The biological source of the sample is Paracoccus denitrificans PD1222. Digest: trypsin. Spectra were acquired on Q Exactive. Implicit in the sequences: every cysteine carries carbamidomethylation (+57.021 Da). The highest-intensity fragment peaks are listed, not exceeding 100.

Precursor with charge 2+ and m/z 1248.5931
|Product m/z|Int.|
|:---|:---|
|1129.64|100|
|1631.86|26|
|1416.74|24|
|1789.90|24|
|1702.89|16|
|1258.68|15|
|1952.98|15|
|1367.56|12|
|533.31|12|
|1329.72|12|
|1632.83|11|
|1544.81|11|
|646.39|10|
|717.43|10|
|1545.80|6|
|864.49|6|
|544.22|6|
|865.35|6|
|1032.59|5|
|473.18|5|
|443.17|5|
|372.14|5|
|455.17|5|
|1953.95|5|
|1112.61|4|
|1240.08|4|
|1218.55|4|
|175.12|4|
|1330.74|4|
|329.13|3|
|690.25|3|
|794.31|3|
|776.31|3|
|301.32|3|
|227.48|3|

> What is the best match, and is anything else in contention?
APCNTYSASQSAEPPAFALGSLTR, near certain

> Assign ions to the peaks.
y1 175.12
y5 533.31
y6 646.39
y7 717.43
y8 864.49
y10 1032.59
y11 1129.64
y12 1258.68
y13 1329.72
y14 1416.74
y15 1544.81
y16 1631.86
y17 1702.89
y18 1789.90
y19 1952.98
b3 329.13
b4 443.17
b5 544.22
b7 794.31
b8 865.35
b13 1367.56
y11-17 1112.61
b6-17 690.25
b7-18 776.31
precursor-17(2+) 1240.08
int. PCN 372.14
int. PCNT 473.18